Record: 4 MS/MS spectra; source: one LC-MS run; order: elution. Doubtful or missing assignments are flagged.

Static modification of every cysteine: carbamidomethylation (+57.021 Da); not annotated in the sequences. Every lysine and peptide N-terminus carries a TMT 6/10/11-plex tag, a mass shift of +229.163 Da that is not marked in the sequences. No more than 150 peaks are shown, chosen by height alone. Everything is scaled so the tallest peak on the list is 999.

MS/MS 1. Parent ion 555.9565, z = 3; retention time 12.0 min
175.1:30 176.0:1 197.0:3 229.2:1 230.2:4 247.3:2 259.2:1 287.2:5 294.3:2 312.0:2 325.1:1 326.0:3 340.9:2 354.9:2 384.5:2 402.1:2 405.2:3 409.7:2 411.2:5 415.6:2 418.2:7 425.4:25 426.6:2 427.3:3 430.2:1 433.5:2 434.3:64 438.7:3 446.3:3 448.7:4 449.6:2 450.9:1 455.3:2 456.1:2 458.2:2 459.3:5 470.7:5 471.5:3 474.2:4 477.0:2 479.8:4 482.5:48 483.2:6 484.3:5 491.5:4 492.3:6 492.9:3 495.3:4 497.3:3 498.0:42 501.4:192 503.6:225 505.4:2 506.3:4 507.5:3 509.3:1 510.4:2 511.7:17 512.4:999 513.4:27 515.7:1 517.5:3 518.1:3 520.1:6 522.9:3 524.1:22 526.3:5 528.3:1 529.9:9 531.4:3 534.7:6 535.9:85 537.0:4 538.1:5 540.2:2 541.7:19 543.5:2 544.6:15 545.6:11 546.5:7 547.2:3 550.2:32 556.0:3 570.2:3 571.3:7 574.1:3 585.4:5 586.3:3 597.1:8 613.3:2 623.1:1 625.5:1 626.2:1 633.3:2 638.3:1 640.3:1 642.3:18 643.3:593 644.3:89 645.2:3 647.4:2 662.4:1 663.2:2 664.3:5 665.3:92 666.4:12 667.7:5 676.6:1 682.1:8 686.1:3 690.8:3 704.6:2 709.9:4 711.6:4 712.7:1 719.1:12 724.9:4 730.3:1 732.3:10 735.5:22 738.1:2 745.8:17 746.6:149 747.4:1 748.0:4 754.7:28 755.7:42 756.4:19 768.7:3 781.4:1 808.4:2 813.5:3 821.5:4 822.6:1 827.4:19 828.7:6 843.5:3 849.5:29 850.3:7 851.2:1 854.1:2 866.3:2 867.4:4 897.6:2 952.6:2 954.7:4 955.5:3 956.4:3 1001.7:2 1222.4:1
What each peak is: none made
Suggested sequence: unknown

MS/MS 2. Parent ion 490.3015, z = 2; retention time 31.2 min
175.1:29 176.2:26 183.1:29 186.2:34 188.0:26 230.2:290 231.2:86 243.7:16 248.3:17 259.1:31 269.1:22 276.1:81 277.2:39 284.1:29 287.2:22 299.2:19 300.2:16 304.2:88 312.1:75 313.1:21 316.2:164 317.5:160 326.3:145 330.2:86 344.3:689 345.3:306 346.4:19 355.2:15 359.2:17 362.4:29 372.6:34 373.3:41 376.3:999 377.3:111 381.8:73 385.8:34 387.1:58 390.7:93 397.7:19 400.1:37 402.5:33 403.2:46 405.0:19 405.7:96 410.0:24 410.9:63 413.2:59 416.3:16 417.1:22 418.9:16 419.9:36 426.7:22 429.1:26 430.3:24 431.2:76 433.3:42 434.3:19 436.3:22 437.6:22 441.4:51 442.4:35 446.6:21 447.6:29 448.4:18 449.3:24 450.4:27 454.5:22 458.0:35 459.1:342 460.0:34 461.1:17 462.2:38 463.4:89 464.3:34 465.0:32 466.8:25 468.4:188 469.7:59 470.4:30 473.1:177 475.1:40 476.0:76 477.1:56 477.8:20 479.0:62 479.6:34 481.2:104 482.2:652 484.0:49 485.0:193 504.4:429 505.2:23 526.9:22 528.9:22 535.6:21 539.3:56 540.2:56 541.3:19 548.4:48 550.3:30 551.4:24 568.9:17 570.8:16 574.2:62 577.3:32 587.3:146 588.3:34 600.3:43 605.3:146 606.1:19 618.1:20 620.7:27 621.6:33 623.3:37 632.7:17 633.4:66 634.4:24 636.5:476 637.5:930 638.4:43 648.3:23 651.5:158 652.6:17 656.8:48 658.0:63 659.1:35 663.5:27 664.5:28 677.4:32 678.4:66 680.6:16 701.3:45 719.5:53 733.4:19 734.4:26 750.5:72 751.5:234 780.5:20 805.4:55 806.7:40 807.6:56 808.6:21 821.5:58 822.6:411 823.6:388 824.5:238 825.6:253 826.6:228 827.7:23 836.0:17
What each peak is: none made
Suggested sequence: none found

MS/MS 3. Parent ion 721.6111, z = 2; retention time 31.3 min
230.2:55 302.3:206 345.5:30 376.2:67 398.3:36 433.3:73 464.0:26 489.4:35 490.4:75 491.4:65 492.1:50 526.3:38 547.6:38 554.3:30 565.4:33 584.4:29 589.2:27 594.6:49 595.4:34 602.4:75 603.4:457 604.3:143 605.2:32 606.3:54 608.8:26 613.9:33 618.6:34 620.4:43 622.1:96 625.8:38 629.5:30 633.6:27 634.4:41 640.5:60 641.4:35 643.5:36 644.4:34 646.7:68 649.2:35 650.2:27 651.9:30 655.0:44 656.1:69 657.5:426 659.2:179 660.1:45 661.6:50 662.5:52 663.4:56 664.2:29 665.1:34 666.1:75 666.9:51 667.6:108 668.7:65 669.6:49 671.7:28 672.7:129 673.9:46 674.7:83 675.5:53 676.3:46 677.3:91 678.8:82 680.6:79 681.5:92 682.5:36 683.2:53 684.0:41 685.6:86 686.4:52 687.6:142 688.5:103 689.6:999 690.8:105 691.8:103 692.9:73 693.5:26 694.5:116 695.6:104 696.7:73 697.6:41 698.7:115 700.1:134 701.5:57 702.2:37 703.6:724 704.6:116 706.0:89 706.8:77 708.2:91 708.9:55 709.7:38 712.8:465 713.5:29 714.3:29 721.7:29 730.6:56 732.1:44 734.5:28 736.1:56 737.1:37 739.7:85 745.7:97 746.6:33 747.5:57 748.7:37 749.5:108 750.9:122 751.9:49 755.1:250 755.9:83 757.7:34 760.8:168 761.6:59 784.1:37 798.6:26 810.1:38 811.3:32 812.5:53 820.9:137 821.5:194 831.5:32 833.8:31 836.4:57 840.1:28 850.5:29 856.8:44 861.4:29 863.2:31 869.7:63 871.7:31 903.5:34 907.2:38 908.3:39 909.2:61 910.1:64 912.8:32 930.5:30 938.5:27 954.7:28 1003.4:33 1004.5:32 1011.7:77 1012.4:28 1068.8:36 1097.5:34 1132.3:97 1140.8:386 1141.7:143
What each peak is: none made
Suggested sequence: not identified

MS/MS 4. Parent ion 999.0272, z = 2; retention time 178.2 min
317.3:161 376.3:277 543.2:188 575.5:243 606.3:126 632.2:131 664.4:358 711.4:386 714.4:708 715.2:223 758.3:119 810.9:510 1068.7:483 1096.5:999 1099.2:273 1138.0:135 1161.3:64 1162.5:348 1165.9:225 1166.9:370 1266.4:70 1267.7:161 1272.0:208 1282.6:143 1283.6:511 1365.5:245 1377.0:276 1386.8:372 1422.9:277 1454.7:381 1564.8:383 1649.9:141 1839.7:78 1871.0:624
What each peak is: none made
Suggested sequence: unassigned

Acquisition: Source organism: Mus musculus. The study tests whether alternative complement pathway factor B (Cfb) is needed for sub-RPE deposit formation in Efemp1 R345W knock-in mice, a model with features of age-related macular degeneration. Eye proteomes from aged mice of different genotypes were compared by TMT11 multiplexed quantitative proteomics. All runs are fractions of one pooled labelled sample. Proteolysis was carried out with trypsin. Run on Orbitrap Fusion Lumos, fragmented with CID. Expect fragment mass errors of up to 0.5 m/z.